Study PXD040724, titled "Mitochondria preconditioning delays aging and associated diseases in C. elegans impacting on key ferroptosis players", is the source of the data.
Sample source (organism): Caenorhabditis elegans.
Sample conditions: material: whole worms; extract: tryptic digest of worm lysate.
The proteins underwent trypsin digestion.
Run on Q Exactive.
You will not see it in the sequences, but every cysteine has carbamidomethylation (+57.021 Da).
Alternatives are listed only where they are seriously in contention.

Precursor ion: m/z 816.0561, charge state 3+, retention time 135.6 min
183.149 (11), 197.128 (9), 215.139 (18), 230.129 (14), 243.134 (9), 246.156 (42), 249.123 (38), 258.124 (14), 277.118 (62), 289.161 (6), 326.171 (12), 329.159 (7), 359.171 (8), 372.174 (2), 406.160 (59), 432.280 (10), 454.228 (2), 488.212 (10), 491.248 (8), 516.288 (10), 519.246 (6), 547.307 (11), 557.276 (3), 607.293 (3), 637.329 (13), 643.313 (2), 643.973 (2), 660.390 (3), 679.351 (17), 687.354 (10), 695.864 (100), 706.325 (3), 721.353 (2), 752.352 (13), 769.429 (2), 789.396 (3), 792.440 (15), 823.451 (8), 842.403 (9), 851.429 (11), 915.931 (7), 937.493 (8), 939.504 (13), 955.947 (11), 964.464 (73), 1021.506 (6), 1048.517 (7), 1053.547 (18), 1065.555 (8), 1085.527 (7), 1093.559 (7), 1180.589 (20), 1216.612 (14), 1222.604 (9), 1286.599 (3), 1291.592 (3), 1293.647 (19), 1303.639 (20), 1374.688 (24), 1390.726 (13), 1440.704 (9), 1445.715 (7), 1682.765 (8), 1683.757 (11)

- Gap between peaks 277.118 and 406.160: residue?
  Observed difference: 129.042. Matching residue: glutamate (E). Residue mass: 129.043.

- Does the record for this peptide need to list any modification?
  None.

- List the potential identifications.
  - FEEIPFNEFAENKVDYLDAR, probability 0.99

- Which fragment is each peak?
  int EI-28 215.139; int EI 243.134; y2 246.156; a2 249.123; b2 277.118; int PFN 359.171; int EEI 372.174; b3 406.160; int PFNE 488.212; a4 491.248; b4 519.246; y5 637.329; y6 752.352; y14^2 842.403; y7 851.429; y15^2 915.931; y16-17^2 955.947; y16^2 964.464; y18^2 1085.527; y9 1093.559; y10 1222.604; y11 1293.647; y12 1440.704
Apparently also in the isolation window: WAASYNFLYNLNR [z=2] - b2 258.124; y2 289.161; b3 329.159; y4 516.288; y5 679.351; y6 792.440; y7 939.504; y8 1053.547; y9 1216.612; y10 1303.639; y12 1445.715